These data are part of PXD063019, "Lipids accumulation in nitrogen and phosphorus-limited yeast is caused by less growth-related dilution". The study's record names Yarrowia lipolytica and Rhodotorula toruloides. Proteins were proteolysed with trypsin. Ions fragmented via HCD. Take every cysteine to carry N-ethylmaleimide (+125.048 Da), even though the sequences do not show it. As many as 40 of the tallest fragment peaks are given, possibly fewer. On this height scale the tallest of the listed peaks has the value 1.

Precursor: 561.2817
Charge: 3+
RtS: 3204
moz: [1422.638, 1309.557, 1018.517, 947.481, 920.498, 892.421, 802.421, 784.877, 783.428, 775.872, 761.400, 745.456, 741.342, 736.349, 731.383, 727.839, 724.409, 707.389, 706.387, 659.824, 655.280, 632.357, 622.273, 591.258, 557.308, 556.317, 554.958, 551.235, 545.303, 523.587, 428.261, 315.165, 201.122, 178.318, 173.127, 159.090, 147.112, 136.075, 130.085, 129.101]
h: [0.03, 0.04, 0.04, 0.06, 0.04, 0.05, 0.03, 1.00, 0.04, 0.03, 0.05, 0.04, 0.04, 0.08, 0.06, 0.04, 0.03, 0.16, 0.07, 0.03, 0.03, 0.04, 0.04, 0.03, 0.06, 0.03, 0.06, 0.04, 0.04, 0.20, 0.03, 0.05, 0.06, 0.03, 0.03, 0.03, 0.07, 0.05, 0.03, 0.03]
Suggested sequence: IPH[+15.9949]YHAWEATEALK - moderate, 80%; alternatively IPHYH[+15.9949]AWEATEALK - very low, 5%
The peaks do not settle the modification site.
Peak labels under the best match:
  129.101 y1-H2O
  130.085 y1-NH3
  136.075 imm Y
  147.112 y1
  159.090 imm W
  523.587 y13^3
  551.235 int PH[+15.9949]YH
  622.273 int PH[+15.9949]YHA
  632.357 y6
  659.824 y11^2
  727.839 y12-NH3^2
  736.349 y12^2
  761.400 y7
  775.872 y13-H2O^2
  784.877 y13^2
  947.481 y8
  1018.517 y9
  1422.638 b12